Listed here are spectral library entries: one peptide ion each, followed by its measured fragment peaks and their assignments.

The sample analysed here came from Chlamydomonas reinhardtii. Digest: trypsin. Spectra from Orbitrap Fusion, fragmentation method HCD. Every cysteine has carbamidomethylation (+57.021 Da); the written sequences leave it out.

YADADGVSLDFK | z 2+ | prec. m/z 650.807
```text
[101.328:6],
[102.805:6],
[104.935:6],
[105.452:6],
[107.774:5],
[112.077:6],
[114.711:7],
[115.560:6],
[120.081:31] F immonium,
[120.641:7],
[129.102:8] y1-H2O,
[132.482:7],
[134.596:8],
[136.076:81] Y immonium,
[147.113:17] y1,
[150.771:17],
[150.777:16],
[150.784:31],
[150.790:15],
[150.803:14],
[155.813:8],
[161.045:8],
[173.480:100],
[173.485:69],
[175.119:15],
[188.036:11],
[201.123:14],
[207.113:82] a2,
[217.137:14],
[226.273:14],
[235.108:65] b2,
[243.134:19],
[244.421:8],
[249.123:28],
[262.943:13],
[273.433:13],
[283.862:9],
[285.461:14],
[294.066:13],
[294.181:21] y2,
[304.641:14],
[306.352:14],
[320.454:14],
[350.134:44] b3,
[363.552:13],
[372.731:12],
[387.541:15],
[392.144:15],
[409.208:18] y3,
[424.239:16],
[435.243:14],
[440.261:46],
[445.532:18],
[449.517:15],
[463.583:15],
[465.375:15],
[568.693:16],
[570.335:25],
[570.639:13],
[602.778:13],
[603.017:15],
[609.324:33] y5,
[616.987:18],
[618.038:15],
[629.068:14],
[647.022:14],
[663.625:14],
[681.773:13],
[703.885:16],
[712.411:21],
[717.559:15],
[725.423:14],
[727.701:14],
[744.688:13],
[763.485:16],
[765.415:27] y7,
[794.250:14],
[820.954:14],
[876.184:14],
[880.442:59] y8,
[907.537:17],
[951.478:38] y9,
[978.434:17],
[1022.559:24],
[1023.567:24],
[1026.063:16],
[1046.854:17],
[1050.909:14],
[1066.505:64] y10,
[1099.598:15],
[1147.585:14],
[1165.240:13],
[1203.370:14],
[1234.689:14],
[1266.906:13],
[1280.594:14]
```
Posterior probability: 0.99

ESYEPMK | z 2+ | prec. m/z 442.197
```text
[102.055:6] a1,
[110.071:5],
[115.087:8],
[120.081:3],
[129.102:26] y1-H2O,
[130.086:8] y1-NH3,
[136.076:87] Y immonium,
[143.081:5],
[143.118:7],
[143.589:3],
[147.113:30] y1,
[147.684:3],
[150.748:5],
[150.765:5],
[150.770:6],
[150.774:5],
[150.778:7],
[150.783:17],
[150.788:9],
[150.792:6],
[150.797:6],
[150.801:5],
[153.102:9],
[155.388:3],
[156.074:3],
[171.076:11],
[173.479:22],
[173.484:35],
[173.648:5],
[177.136:4],
[198.404:5],
[201.106:15],
[201.123:5],
[203.121:5],
[204.134:5],
[223.107:8],
[223.953:4],
[229.100:11],
[235.566:4],
[265.118:7],
[276.011:5],
[278.153:20] y2,
[280.231:4],
[280.521:5],
[280.979:3],
[292.448:5],
[293.113:13],
[316.129:5],
[325.154:6] y5-H2O 2+,
[328.203:5],
[334.140:6],
[356.815:5],
[361.254:5],
[361.722:5],
[362.045:5],
[362.134:5] b3-H2O,
[375.156:5],
[375.206:100] y3,
[389.711:5],
[401.229:5],
[406.245:5],
[413.577:4],
[415.819:4],
[430.301:6],
[446.868:5],
[478.250:5],
[480.484:5],
[486.238:25] y4-H2O,
[487.261:8],
[493.497:5],
[498.023:5],
[502.298:7],
[502.704:5],
[504.248:16] y4,
[510.539:5],
[549.767:5],
[584.904:4],
[601.435:4],
[617.453:4],
[667.311:9] y5,
[673.294:4],
[678.183:5],
[684.617:4],
[695.854:4],
[706.779:5],
[713.664:5],
[714.594:5],
[718.011:5],
[754.343:5] y6,
[754.378:6],
[755.614:6],
[791.956:4],
[793.964:4],
[798.164:5],
[832.307:5],
[845.232:4],
[853.426:5],
[866.818:5],
[872.681:5],
[875.721:5]
```
Posterior probability: 0.99

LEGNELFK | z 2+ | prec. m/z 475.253
```text
[102.055:3] E immonium,
[120.081:10] F immonium,
[129.102:8] y1-H2O,
[130.086:6] y1-NH3,
[136.062:4],
[136.076:2],
[143.118:11],
[147.113:10] y1,
[152.107:2],
[159.092:4],
[167.081:2],
[171.113:4],
[172.072:5] int(GN),
[173.128:3],
[173.480:12],
[173.485:11],
[175.119:3],
[185.092:9],
[195.076:2],
[197.128:5],
[213.086:3],
[215.139:60] a2,
[215.145:2],
[221.128:9],
[243.134:24] b2,
[244.093:3] int(NE),
[248.033:2],
[249.123:3],
[272.160:2] a3,
[276.170:2] y2-H2O,
[282.108:3],
[283.103:6] int(EGN-H2O),
[284.087:5],
[294.181:22] y2,
[301.114:16] int(EGN),
[308.160:3],
[330.060:2],
[333.191:6],
[341.208:2],
[357.176:2] int(NEL),
[369.176:2],
[395.120:2],
[397.171:5] b4-NH3,
[401.217:2],
[402.161:2],
[407.265:7] y3,
[412.146:9],
[414.198:8] b4,
[416.714:2],
[417.214:3],
[430.157:3] int(EGNE),
[432.256:9],
[448.183:2],
[464.877:2],
[498.220:2],
[508.203:2],
[515.246:2] a5,
[516.244:3],
[518.296:3] y4-H2O,
[525.231:3] b5-H2O,
[526.215:4] b5-NH3,
[531.325:13],
[531.399:2],
[535.251:2],
[536.253:4],
[536.307:5] y4,
[543.241:2] b5,
[552.496:2],
[561.267:3],
[564.842:2],
[614.569:2],
[642.143:2],
[649.337:2],
[650.350:3] y5,
[659.347:2],
[659.953:2],
[670.075:2],
[672.301:2],
[676.400:2],
[678.394:7],
[690.345:3] y6-NH3,
[701.312:2],
[707.372:100] y6,
[717.362:2],
[735.367:2],
[736.369:4],
[737.431:2],
[741.448:2],
[776.511:2],
[779.442:16],
[809.127:2],
[818.403:13] y7-H2O,
[824.601:2],
[836.414:54] y7,
[845.050:2],
[854.664:2],
[897.044:2],
[911.248:2],
[926.266:2],
[934.494:2]
```
Posterior probability: 0.99

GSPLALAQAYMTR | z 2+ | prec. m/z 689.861
```text
[116.307:9],
[150.774:12],
[150.781:13],
[150.786:16],
[150.792:10],
[157.345:9],
[162.711:9],
[171.834:9],
[173.481:100],
[175.119:9] y1,
[183.149:21],
[186.659:9],
[205.809:10],
[206.366:9],
[211.144:13],
[219.461:9],
[224.103:17] b3-H2O,
[238.540:9],
[282.181:16] int(PLA),
[288.387:10],
[292.987:10],
[298.341:10],
[303.932:9],
[335.469:9],
[340.771:10],
[350.249:10],
[367.701:9],
[368.245:10],
[384.409:10],
[387.517:10],
[394.728:10],
[398.240:11] a5,
[413.782:9],
[421.616:10],
[426.234:14] b5,
[449.969:14],
[478.772:9],
[479.990:9],
[485.174:9],
[503.928:10],
[513.078:9],
[516.784:9],
[521.308:12] b6-H2O,
[524.844:10],
[529.767:16],
[530.078:9],
[530.270:18],
[533.076:9],
[539.562:9],
[540.249:17],
[560.807:10],
[570.270:10] y4,
[617.834:37] y11 2+,
[639.452:9],
[657.837:9],
[673.675:12],
[684.628:9],
[702.276:11],
[722.254:9],
[739.482:81],
[741.343:10],
[742.874:9],
[761.233:9],
[764.933:11],
[769.367:24] y6,
[805.328:12],
[834.975:12],
[837.372:11],
[840.401:57] y7,
[855.610:9],
[867.273:11],
[871.020:10],
[891.986:11],
[910.382:10],
[922.143:11],
[953.488:57] y8,
[954.190:9],
[968.270:9],
[1017.591:9],
[1024.523:64] y9,
[1057.329:9],
[1058.527:13],
[1062.933:9],
[1084.343:9],
[1097.496:15],
[1123.174:9],
[1131.112:10],
[1137.600:10] y10,
[1143.200:9],
[1179.851:10],
[1207.247:10],
[1231.122:9],
[1244.933:12],
[1288.350:9],
[1291.655:10],
[1320.954:11],
[1333.496:10],
[1342.399:10],
[1352.136:10],
[1357.325:11]
```
Posterior probability: 0.99

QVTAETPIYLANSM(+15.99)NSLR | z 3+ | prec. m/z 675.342
```text
[120.081:4],
[136.076:100] Y immonium,
[157.133:5],
[173.481:71],
[175.119:15] y1,
[183.113:15],
[183.149:11] int(PI-CO),
[186.087:4] int(AN),
[200.139:27] a2,
[211.144:10] int(PI),
[228.134:19] b2,
[249.159:20] int(IY-CO),
[277.154:7] int(IY),
[288.203:5] y2,
[294.144:8],
[302.134:7] int(TAE),
[310.941:4],
[312.155:13] b3-NH3,
[312.192:6] int(TPI),
[329.182:5] b3,
[340.392:4],
[346.676:4],
[355.179:17],
[362.175:8] y6 2+,
[364.184:10],
[365.182:10],
[374.207:14] int(PIY),
[375.234:8] y3,
[400.218:7] b4,
[403.182:11] int(TAET),
[406.729:7],
[410.684:6] y7-NH3 2+,
[419.197:6] y7 2+,
[420.726:6],
[445.711:6] y8-H2O 2+,
[475.254:6] int(TPIY),
[483.256:5],
[484.241:5],
[487.291:5] int(PIYL),
[489.277:9] y4,
[493.251:6],
[502.257:24] y9-H2O 2+,
[511.251:9],
[512.235:5] b5-NH3,
[529.261:12] b5,
[549.796:4],
[549.833:5],
[558.798:6],
[568.275:4],
[572.314:6] y5-CH4SO,
[586.284:6],
[594.287:13],
[595.271:5],
[610.979:4],
[612.298:22] b6-H2O,
[613.282:14] b6-NH3,
[630.310:32] b6,
[636.313:17] y5,
[659.346:15] y6-CH4SO,
[697.857:8] y12 2+,
[699.729:4],
[709.353:8] b7-H2O,
[723.345:32] y6,
[727.361:6] b7,
[739.871:5] y13-NH3 2+,
[743.832:6],
[748.382:6] y13 2+,
[756.363:5],
[773.390:50] y7-CH4SO,
[820.363:10] y7-NH3,
[822.435:28] b8-H2O,
[827.401:6],
[834.341:4],
[837.388:71] y7,
[840.445:50] b8,
[844.426:39] y8-CH4SO,
[890.408:5] y8-H2O,
[891.397:30] y8-NH3,
[908.424:60] y8,
[927.926:4],
[940.490:5],
[957.509:21] y9-CH4SO,
[985.501:18] b9-H2O,
[1003.510:24] b9,
[1004.913:4],
[1021.510:30] y9,
[1032.425:4],
[1035.618:4],
[1120.574:11] y10-CH4SO,
[1167.547:11] y10-NH3,
[1184.572:19] y10,
[1186.026:4],
[1186.564:5],
[1357.262:5],
[1389.244:5],
[1513.919:4],
[1523.515:4],
[1529.589:4],
[1650.998:5],
[1870.334:4]
```
Posterior probability: 0.99